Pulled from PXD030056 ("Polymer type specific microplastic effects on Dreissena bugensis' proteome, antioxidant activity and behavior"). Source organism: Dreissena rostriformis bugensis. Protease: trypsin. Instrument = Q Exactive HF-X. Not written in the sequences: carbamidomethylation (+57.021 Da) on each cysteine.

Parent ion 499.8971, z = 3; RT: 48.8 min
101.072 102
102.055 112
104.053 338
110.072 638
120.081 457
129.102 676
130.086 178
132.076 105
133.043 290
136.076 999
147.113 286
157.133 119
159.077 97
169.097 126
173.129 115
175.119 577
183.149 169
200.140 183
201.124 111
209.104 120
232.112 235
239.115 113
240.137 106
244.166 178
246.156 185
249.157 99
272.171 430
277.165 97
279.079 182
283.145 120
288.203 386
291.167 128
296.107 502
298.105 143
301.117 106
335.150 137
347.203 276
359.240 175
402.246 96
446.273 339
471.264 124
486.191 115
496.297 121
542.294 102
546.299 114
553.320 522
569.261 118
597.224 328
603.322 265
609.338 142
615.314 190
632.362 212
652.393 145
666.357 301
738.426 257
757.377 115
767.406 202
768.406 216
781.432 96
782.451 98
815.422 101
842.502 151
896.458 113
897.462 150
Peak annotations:
* 175.119 = y1
* 402.246 = y3
* 546.299 = y5
* 603.322 = y6
* 471.264 = y4-H2O
* 104.053 = immonium M
* 120.081 = immonium F
Proposed peptide: VM(ox)RDDFDGGSLNR
Match probability: 90%
Competing matches: n/a
Modifications: oxidation on M2 | Monoisotopic mass: 1496.6678 Da | Explained intensity: 14% | From protein: GH16 domain-containing protein (DPMN_101524, A0A9D4LL99) | Residues: 121-133 | Precursor neutral mass: 1496.669 Da | Residues whose order the peaks leave open: V1-D7, G9-S10, L11-N12